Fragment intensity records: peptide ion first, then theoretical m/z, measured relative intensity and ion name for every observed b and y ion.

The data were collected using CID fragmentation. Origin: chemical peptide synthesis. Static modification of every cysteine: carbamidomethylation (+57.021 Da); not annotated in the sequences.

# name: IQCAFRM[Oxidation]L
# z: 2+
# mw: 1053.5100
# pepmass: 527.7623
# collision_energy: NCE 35
peak_mz,height,label
242.150,300,b2
279.137,40,y2
388.697,10,b6 2+
402.181,140,b3
407.191,50,y6 2+
435.238,130,y3
462.215,360,b7 2+
471.220,220,y7 2+
473.218,60,b4
582.307,140,y4
620.286,50,b5
653.344,200,y5
776.387,70,b6
813.375,999,y6
923.423,10,b7
941.433,20,y7

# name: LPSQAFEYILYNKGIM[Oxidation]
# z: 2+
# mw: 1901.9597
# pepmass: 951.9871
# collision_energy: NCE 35
peak_mz,height,label
336.159,40,y3
426.235,40,b4
464.254,120,y4
497.272,90,b5
578.297,410,y5
630.321,10,y10 2+
644.340,80,b6
703.855,30,y11 2+
739.373,20,y12 2+
741.360,809,y6
773.383,220,b7
784.411,20,b13 2+
803.403,80,y13 2+
812.922,160,b14 2+
846.919,60,y14 2+
854.444,999,y7
869.464,200,b15 2+
895.445,320,y15 2+
936.446,310,b8
967.528,300,y8
1049.530,669,b9
1130.591,380,y9
1162.614,410,b10
1259.634,340,y10
1325.678,230,b11
1406.702,230,y11
1439.721,100,b12
1477.740,120,y12
1567.816,90,b13
1605.798,30,y13
1624.837,30,b14
1692.830,60,y14
1737.921,140,b15

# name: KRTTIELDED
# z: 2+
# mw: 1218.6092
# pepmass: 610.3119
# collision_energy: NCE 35
peak_mz,height,label
263.087,100,y2
285.203,30,b2
365.216,50,b6 2+
378.114,70,y3
386.251,10,b3
421.758,120,b7 2+
479.272,999,b8 2+
487.299,110,b4
491.198,90,y4
543.793,839,b9 2+
546.264,10,y9 2+
600.383,170,b5
620.241,30,y5
729.425,450,b6
733.325,20,y6
842.509,470,b7
935.420,20,y8
957.536,589,b8
1086.579,10,b9
1091.521,50,y9

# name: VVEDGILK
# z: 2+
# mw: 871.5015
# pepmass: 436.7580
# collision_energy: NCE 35
peak_mz,height,label
199.144,250,b2
328.187,20,b3
387.224,10,y7 2+
430.302,10,y4
545.329,60,y5
674.372,999,y6
726.403,20,b7
773.440,70,y7

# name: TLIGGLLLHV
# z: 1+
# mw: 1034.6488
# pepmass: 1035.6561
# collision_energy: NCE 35
peak_mz,height,label
368.229,60,y3
442.266,30,b5
481.313,80,y4
555.350,100,b6
594.397,40,y5
651.419,60,y6
668.434,240,b7
708.440,220,y7
781.518,210,b8
821.524,160,y8
918.577,999,b9

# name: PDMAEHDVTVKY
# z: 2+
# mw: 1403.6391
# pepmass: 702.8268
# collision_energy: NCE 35
peak_mz,height,label
213.087,70,b2
310.176,320,y2
344.127,70,b3
398.650,10,b7 2+
409.245,70,y3
415.165,40,b4
431.227,10,y7 2+
448.184,30,b8 2+
495.748,30,y8 2+
498.708,50,b9 2+
510.292,170,y4
531.267,20,y9 2+
544.207,100,b5
548.242,50,b10 2+
596.787,639,y10 2+
609.361,160,y5
612.290,420,b11 2+
654.300,140,y11 2+
681.266,180,b6
724.388,100,y6
796.293,210,b7
861.446,260,y7
895.361,320,b8
990.489,130,y8
996.409,250,b9
1061.526,110,y9
1095.478,999,b10
1192.567,80,y10
1223.573,20,b11
1307.594,10,y11

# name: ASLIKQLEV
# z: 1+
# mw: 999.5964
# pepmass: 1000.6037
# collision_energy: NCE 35
peak_mz,height,label
385.245,130,b4
488.271,30,y4
513.340,70,b5
616.366,240,y5
641.398,370,b6
729.451,60,y6
754.482,679,b7
842.535,60,y7
883.525,999,b8

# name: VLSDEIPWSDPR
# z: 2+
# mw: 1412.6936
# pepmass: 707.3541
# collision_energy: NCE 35
peak_mz,height,label
272.172,200,y2
387.199,20,y3
415.219,20,b4
474.231,30,y4
544.261,100,b5
557.762,30,y9 2+
601.278,40,y10 2+
657.345,430,b6
660.310,40,y5
754.398,10,b7
757.363,999,y6
870.447,100,y7
940.477,20,b8
999.489,30,y8
1027.510,30,b9
1114.516,20,y9
1142.536,210,b10
1201.548,100,y10

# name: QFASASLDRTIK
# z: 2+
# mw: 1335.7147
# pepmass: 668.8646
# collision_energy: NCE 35
peak_mz,height,label
276.134,83,b2
347.171,166,b3
361.245,416,y3
373.232,83,y6 2+
416.748,83,y7 2+
452.267,83,y8 2+
488.746,166,b9 2+
495.783,83,y9 2+
505.241,166,b5
517.346,999,y4
531.301,333,y10 2+
539.270,166,b10 2+
592.273,166,b6
595.812,583,b11 2+
604.835,583,y11 2+
632.373,416,y5
705.357,83,b7
745.457,250,y6
820.384,333,b8
832.489,583,y7
903.526,250,y8
976.485,333,b9
990.558,500,y9
1061.595,583,y10
1077.532,166,b10
1190.616,916,b11
1208.663,166,y11

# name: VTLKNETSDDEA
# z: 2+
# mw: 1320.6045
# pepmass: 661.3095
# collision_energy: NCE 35
peak_mz,height,label
201.123,60,b2
219.098,20,y2
314.207,20,b3
334.124,50,y3
343.198,10,b6 2+
442.302,60,b4
449.151,60,y4
494.751,40,b9 2+
536.183,170,y5
552.264,320,b10 2+
556.345,150,b5
561.251,130,y10 2+
611.775,40,y11 2+
616.786,999,b11 2+
637.231,200,y6
685.388,230,b6
766.274,40,y7
786.436,330,b7
873.468,130,b8
880.317,130,y8
988.495,190,b9
1008.412,90,y9
1103.521,230,b10
1121.496,160,y10

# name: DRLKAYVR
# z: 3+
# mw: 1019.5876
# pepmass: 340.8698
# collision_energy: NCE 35
peak_mz,height,label
136.571,141,b2 2+
175.119,141,y1
219.129,77,y3 2+
254.648,397,y4 2+
257.161,64,b4 2+
272.135,282,b2
274.187,820,y2
292.679,538,b5 2+
318.695,38,y5 2+
374.211,77,b6 2+
375.237,51,y6 2+
385.219,307,b3
423.745,64,b7 2+
437.251,999,y3
508.288,743,y4
513.314,589,b4
584.352,38,b5